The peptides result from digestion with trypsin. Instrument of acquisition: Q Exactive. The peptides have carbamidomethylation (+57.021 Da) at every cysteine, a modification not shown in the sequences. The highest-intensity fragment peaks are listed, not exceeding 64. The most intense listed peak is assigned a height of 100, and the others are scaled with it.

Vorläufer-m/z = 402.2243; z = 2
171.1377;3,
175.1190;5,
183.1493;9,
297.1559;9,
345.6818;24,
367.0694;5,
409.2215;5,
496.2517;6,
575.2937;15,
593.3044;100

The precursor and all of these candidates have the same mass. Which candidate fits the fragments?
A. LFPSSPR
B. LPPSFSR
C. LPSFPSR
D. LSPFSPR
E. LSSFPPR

Answer: B
Matched ions (b and y): 2 for A, 6 for B, 4 for C, 2 for D and 2 for E.

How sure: 99%
Fragment ions:
* 175.1190 = y1
* 183.1493 = a2
* 297.1559 = y5^2
* 345.6818 = y6^2
* 409.2215 = y3
* 496.2517 = y4
* 575.2937 = y5-H2O
* 593.3044 = y5